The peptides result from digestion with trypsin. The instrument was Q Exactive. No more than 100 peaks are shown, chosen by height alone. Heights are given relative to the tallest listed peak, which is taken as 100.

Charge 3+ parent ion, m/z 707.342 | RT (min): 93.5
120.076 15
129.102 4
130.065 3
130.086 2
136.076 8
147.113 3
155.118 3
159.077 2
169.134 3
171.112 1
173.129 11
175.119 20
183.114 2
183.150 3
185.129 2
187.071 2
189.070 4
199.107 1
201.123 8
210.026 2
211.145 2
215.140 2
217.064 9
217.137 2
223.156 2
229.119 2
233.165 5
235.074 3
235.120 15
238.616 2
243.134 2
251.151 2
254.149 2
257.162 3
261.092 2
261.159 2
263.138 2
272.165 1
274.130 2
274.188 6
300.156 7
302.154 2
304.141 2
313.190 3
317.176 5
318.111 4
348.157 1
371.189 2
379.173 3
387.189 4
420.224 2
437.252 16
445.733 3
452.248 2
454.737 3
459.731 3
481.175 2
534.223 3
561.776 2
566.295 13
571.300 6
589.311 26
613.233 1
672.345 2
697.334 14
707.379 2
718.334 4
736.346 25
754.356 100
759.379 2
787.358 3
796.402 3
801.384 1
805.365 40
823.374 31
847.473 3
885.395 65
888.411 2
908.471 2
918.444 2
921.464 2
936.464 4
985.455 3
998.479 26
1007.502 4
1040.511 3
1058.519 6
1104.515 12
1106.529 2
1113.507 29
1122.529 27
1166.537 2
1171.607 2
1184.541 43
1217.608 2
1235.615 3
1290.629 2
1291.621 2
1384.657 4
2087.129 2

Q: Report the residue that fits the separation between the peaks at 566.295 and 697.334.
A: The difference is 131.039, which corresponds to methionine (M), residue mass 131.040.

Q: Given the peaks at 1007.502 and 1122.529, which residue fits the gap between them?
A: The separation is 115.027, consistent with aspartate (D) at residue mass 115.027.

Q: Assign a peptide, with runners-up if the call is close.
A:
1) HPSGPLM(+15.99)SIADLMGMEYVR (prob. 0.99)

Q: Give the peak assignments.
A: y_1 at 175.119, y_2 at 274.188, y_3 at 437.252, y_4 at 566.295, y_5 at 697.334, y_6 at 754.356, y_7 at 885.395, y_8 at 998.479, y_9 at 1113.507, y_10 at 1184.541, y_12 at 1384.657, b_2 at 235.120, b_4 at 379.173, b_5²⁺ at 238.616, b_6 at 589.311, b_7 at 736.346, b_8 at 823.374, b_9 at 936.464, b_10 at 1007.502, b_11 at 1122.529, b_12 at 1235.615, y_2-NH3 at 257.162, y_3-NH3 at 420.224, y_10-H2O at 1166.537, b_3-H2O at 304.141, b_6-H2O at 571.300, b_7-CH4SO at 672.345, b_7-H2O at 718.334, b_8-CH4SO at 759.379, b_8-H2O at 805.365, b_9-H2O at 918.444, b_9-H2O²⁺ at 459.731, b_11-H2O at 1104.515, b_12-CH4SO at 1171.607, b_12-H2O at 1217.608, a_9 at 908.471, AD-CO internal at 159.077, SI-CO internal at 173.129, SI-H2O internal at 183.114, PL-CO internal at 183.150, IA internal at 185.129, AD internal at 187.071, MG internal at 189.070, SI internal at 201.123, PL internal at 211.145, M(+15.99)S-H2O internal at 217.064, DL internal at 229.119, M(+15.99)S internal at 235.074, ME internal at 261.092, YV internal at 263.138, IAD internal at 300.156, LMG internal at 302.154, GME internal at 318.111, LM(+15.99)S internal at 348.157, SIAD internal at 387.189, PSGPL internal at 452.248, GMEY internal at 481.175, immonium Y at 136.076

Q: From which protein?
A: Ammonia monooxygenase (MELA_02442, A0A564ZNC4), residues 168 to 186.

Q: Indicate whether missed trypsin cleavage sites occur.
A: Zero.

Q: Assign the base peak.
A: The signal at m/z 754.356 corresponds to y_6, namely the last 6 residues (GMEYVR), charge 1+.

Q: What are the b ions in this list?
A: b2, b4, b5, b6, b7, b8, b9, b10, b11 and b12.